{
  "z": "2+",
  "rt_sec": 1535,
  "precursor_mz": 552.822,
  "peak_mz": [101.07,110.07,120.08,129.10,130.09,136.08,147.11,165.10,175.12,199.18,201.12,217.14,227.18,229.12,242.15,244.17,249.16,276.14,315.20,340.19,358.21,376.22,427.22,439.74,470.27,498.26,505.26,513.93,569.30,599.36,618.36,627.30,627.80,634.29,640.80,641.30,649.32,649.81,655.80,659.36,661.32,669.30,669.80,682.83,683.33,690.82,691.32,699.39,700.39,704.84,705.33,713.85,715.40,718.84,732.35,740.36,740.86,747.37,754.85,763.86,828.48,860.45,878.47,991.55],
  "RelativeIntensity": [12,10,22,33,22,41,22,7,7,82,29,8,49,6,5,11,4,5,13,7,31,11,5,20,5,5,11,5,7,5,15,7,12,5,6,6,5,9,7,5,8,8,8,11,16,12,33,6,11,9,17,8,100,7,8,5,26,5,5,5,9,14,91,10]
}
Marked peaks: [(147.11, "y1"), (376.22, "y4"), (505.26, "y5"), (715.40, "y7"), (358.21, "y7^2"), (878.47, "y8"), (439.74, "y8^2"), (991.55, "y9"), (227.18, "b2"), (129.10, "y1-H2O"), (130.09, "y1-NH3"), (201.12, "y2-NH3"), (860.45, "y8-H2O"), (199.18, "a2"), (340.19, "int PLE"), (427.22, "int PLES"), (498.26, "int PLESA"), (569.30, "int PLESAA"), (136.08, "immonium Y")]
First choice: IIYPLESAAK (prob. 99%)
Mods: none
Elemental formula: C52H85N11O15
Calculated monoisotopic mass: 1103.6227 Da
Share of listed intensity explained: 59%
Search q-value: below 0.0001
From protein: Phosphoesterase, RecJ-like:TrkA-N:Phosphoesterase, DHHA1 (MMP0285, Q6M0I5)
Position in protein: 112-121
Protein's organism: Methanococcus maripaludis
Measured neutral mass: 1103.629 Da
Residues whose order the peaks leave open: P4-L5, S7-A9

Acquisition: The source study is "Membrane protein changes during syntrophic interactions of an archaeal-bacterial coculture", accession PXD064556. The study's record names Nitratidesulfovibrio vulgaris str. Hildenborough and Methanococcus maripaludis S2. Sample conditions: material: whole cells; medium: CCMA medium, anaerobic, 37 °C; time: stationary phase. Proteins were cut into peptides with trypsin. Mass spectrometer: Orbitrap Exploris 480. Fragmentation method: HCD.